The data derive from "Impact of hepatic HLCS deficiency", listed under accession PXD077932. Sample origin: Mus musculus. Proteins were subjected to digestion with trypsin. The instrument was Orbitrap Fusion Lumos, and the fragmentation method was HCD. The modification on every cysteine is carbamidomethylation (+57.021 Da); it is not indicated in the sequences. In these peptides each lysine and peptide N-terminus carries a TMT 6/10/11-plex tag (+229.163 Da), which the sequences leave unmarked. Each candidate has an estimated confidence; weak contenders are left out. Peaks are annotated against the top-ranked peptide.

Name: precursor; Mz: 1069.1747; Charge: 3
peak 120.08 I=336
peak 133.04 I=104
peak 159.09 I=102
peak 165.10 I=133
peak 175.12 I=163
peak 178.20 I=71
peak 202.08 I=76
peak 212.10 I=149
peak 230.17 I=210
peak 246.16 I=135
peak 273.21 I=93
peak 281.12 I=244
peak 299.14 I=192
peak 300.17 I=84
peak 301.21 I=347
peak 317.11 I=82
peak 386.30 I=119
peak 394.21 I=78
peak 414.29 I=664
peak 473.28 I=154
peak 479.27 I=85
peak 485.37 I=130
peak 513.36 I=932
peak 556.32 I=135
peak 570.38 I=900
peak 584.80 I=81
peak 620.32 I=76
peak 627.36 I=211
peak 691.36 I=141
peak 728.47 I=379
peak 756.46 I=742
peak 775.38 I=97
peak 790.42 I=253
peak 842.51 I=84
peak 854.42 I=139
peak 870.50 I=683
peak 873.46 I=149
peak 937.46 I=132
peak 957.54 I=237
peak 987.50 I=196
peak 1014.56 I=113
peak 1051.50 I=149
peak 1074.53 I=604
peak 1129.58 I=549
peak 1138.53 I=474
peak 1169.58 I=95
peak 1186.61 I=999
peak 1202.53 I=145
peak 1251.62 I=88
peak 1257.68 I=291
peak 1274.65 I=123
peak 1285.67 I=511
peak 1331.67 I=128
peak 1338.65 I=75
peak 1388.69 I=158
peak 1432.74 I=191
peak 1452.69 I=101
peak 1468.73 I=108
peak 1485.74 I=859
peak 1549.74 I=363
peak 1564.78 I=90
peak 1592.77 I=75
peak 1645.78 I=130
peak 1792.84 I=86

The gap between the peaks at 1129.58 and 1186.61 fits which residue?
Gap of 57.03 observed, consistent with residue mass 57.02 for glycine (G).

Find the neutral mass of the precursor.
With 1.00728 as the proton mass, (m/z − 1.00728) × 3 = 3204.502 Da.

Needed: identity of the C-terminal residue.
R, arginine.

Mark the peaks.
175.12: y(1) +R
246.16: y(2) +A
473.28: y(4) +NL
620.32: y(5) +M[Oxidation]
691.36: y(6) +A
854.42: y(7) +Y
1202.53: y(10) +SNM[Oxidation]
301.21: b(1) +A
414.29: b(2) +L
513.36: b(3) +V
570.38: b(4) +G
756.46: b(5) +W
870.50: b(6) +N
957.54: b(7) +S
1014.56: b(8) +G
1129.58: b(9) +D
1186.61: b(10) +G
1285.67: b(11) +V
1432.74: b(12) +F
1592.77: b(13) +C
556.32: y(5)-CH4SO
627.36: y(6)-CH4SO
790.42: y(7)-CH4SO
937.46: y(8)-CH4SO
1051.50: y(9)-CH4SO
1138.53: y(10)-CH4SO
1251.62: y(11)-CH4SO
1338.65: y(12)-CH4SO
1452.69: y(14)-CH4SO
1549.74: y(15)-CH4SO
1169.58: b(10)-NH3
273.21: a(1)
386.30: a(2)
485.37: a(3)
728.47: a(5)
842.51: a(6)
1257.68: a(11)
1564.78: a(13)
202.08: NS internal
212.10: PGG internal
299.14: PGGS internal
317.11: SGDG internal
120.08: immonium F
133.04: immonium C(cam)
159.09: immonium W
230.17: cleaved tag

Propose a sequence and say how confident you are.
ALVGWNSGDGVFCPGGSISNM[Oxidation]YAM[Oxidation]NLAR (confidence 0.99)

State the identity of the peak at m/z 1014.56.
Identity of m/z 1014.56: b(8) - the first 8 residues (ALVGWNSG), charge 1+.

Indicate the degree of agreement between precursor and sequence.
Theory gives m/z 1069.1737; the error is then +0.9 ppm.

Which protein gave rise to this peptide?
Cysteine sulfinic acid decarboxylase (Csad, Q9DBE0), residues 137 to 164.